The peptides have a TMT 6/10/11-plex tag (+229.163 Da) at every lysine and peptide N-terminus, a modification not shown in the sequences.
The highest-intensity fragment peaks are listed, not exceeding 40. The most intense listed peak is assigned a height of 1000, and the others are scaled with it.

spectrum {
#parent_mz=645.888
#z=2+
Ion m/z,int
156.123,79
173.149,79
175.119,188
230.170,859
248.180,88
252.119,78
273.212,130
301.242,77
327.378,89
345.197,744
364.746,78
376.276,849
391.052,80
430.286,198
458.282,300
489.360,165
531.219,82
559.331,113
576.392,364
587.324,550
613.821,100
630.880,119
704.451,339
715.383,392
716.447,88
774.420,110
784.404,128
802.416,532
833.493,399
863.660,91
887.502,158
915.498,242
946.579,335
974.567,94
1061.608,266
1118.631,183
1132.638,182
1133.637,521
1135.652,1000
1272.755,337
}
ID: DLEQSIK
Confidence in the match: low
Next best: DIEQSIK [low]
Mass alone cannot separate the I and L versions.
Peak labels, taking the likeliest candidate:
- 230.17: cleaved tag
- 345.20: b1
- 376.28: y1
- 430.29: a2
- 458.28: b2
- 489.36: y2
- 559.33: a3
- 576.39: y3
- 587.32: b3
- 704.45: y4
- 715.38: b4
- 774.42: a5
- 784.40: b5-H2O
- 802.42: b5
- 833.49: y5
- 887.50: a6
- 915.50: b6
- 946.58: y6

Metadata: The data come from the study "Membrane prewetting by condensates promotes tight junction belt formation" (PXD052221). The sample analysed here came from Canis lupus familiaris. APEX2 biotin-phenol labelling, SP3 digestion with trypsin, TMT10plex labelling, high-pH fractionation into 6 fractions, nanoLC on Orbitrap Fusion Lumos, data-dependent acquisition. Sample details: strain: MDCK-II. The digest was prepared with trypsin. Acquired on Orbitrap Fusion Lumos.